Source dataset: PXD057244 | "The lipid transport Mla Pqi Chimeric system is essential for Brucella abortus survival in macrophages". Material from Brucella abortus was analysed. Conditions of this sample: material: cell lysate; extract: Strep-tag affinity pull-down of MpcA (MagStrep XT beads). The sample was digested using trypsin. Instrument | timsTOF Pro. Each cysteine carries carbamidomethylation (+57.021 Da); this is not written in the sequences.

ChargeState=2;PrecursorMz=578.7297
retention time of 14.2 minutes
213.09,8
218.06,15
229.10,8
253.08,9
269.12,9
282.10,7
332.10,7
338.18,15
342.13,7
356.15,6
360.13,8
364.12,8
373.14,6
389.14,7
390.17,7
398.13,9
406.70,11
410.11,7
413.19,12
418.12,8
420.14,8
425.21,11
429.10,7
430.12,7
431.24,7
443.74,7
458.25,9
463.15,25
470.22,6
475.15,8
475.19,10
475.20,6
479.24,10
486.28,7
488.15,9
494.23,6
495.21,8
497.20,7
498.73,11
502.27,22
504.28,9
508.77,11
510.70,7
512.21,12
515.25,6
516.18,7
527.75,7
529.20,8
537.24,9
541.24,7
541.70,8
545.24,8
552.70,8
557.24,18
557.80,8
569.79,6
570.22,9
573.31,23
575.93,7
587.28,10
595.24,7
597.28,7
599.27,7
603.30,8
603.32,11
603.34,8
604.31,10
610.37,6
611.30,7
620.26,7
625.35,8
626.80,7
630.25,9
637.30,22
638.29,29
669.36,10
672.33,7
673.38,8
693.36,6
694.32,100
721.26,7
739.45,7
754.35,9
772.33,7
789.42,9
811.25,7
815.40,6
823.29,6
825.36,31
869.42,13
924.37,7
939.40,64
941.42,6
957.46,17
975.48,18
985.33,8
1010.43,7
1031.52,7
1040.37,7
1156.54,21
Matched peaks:
ion	m/z
y2	338.18
y3	425.21
y5	637.30
y6	694.32
y7	825.36
y7^2	413.19
y8	939.40
b2	218.06
b3	332.10
b4	463.15
y5-17	620.26
y9-17^2	541.70
prec-17^2	570.22
Call: GCNMGPDSYR
ID confidence: near certain, 99%
Molecular formula: C45H69N15O17S2
Monoisotopic mass: 1155.4437 Da
Error: +1.0 ppm
Intensity explained: 30%
Backbone bonds with an ion: 6 of 9
Source protein: Arginase (arcB, P0A2Y1)
Precursor neutral mass: 1155.445 Da
Order not shown by the fragments: G1-C2, P6-D7, Y9-R10